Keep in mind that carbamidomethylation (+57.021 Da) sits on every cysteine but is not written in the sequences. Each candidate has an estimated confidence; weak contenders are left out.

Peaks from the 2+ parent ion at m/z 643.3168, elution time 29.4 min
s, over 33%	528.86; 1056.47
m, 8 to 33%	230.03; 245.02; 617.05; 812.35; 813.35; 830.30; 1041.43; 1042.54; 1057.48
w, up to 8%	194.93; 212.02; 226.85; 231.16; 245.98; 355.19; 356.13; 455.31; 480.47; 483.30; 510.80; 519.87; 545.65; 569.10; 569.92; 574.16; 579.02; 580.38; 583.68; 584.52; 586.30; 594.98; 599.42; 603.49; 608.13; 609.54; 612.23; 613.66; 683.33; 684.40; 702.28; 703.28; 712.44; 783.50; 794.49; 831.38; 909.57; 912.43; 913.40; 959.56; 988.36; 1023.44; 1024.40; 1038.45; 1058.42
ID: TQPEKKAEEPE [99%]
Mods: none; Theoretical neutral mass: 1284.6198 Da; Explained intensity: 77%; Cleavages seen: 5 of 10; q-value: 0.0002; Source protein: Polyadenylate-binding protein, cytoplasmic and nuclear (pab1, P31209); Protein positions: 41-51; Organism: Schizosaccharomyces pombe; Neutral mass: 1284.619 Da; Stretches of unproven order: T1-Q2, P3-E4, K6-E8, P10-E11
Fragment assignments: y9²⁺ 528.86, y9 1056.47, y9 isotope 1057.48, y7-H2O 812.35, y2 245.02, b9 1041.43, b2 230.03, y7 830.30, b9 isotope 1042.54, y9-H2O²⁺ 519.87, y6 702.28, y9-H2O 1038.45, y7 isotope 831.38, b8 912.43, y10-H2O²⁺ 583.68, b8 isotope 913.40, y6 isotope 703.28

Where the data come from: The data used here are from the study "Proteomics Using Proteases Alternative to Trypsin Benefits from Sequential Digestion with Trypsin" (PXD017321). The sample material stems from Schizosaccharomyces pombe OY26. Sample details: strain: oy26; material: whole cell lysate; extract: in-gel digest with GluC. Digest: Glu-C. Acquisition: CID on LTQ Orbitrap Elite. Expect fragment mass errors of up to 0.5 m/z.